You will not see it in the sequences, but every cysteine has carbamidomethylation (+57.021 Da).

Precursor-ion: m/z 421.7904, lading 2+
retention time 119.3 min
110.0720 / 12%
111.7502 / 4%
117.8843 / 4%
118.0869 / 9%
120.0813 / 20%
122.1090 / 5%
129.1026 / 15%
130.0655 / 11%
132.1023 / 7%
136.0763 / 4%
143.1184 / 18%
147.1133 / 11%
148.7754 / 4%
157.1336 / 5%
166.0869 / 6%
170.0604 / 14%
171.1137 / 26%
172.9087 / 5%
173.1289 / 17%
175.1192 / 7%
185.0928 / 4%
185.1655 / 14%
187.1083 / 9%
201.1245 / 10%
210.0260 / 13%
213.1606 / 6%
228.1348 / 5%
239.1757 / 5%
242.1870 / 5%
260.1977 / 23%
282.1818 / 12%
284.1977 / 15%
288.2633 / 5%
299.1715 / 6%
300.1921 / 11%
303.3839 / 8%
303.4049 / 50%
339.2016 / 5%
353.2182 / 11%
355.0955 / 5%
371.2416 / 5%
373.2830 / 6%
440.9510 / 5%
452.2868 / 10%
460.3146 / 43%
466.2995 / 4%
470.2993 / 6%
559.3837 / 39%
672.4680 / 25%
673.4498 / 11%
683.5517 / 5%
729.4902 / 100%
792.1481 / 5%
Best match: LGLVSLLK
How sure: very strong
Monoisotopic mass: 841.5637 Da
Precursor mass error: +3.0 ppm
Explained intensity: 61%
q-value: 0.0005
From protein: Cytochrome P450 6g1 (Cyp6g1, Q9V674)
Neutral mass: 841.566 Da
Order taken from the database: none
Marked peaks: [(729.4902, "y_7"), (460.3146, "y_4"), (559.3837, "y_5"), (171.1137, "b_2"), (672.4680, "y_6"), (260.1977, "y_2"), (143.1184, "a_2"), (173.1289, "internal SL-CO"), (284.1977, "b_3"), (129.1026, "y_1-H2O"), (185.1655, "internal LV-CO"), (282.1818, "internal LVS-H2O"), (300.1921, "internal LVS"), (147.1133, "y_1"), (201.1245, "internal SL"), (452.2868, "b_5-H2O"), (187.1083, "internal VS"), (213.1606, "internal LV"), (373.2830, "y_3"), (470.2993, "b_5"), (242.1870, "y_2-H2O")]

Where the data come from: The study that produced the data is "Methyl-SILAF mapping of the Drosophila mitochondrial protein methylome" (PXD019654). Sample origin: Drosophila melanogaster. Proteolysis was carried out with trypsin. Dissociation method: HCD.